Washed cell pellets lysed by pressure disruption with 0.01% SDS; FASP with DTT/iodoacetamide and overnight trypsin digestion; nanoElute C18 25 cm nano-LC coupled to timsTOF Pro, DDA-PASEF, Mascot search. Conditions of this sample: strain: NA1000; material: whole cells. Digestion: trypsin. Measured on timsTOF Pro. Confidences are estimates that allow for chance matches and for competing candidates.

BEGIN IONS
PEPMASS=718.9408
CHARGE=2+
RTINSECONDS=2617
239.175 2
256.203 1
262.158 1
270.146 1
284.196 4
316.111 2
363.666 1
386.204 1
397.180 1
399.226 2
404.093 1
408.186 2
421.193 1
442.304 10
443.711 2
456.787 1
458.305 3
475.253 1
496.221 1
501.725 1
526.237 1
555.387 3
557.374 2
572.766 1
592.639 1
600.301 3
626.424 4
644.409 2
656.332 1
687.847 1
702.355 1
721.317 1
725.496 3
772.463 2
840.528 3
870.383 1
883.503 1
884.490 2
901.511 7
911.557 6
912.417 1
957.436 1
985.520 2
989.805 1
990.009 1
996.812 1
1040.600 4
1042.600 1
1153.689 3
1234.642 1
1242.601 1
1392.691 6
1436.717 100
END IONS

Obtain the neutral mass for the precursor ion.
Take the m/z, subtract 1.00728, multiply what remains by 2, and you get 1435.867 Da.

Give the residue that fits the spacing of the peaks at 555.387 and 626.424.
A difference of 71.037 is observed; it matches alanine (A), residue mass 71.037.

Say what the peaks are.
{"442.304": "y4", "911.557": "y9", "284.196": "b3", "626.424": "y6", "1040.600": "y10", "555.387": "y5", "725.496": "y7", "840.528": "y8", "1153.689": "y11", "256.203": "a3"}

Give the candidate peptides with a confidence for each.
VALLEADVALPVVK (prob. 0.99)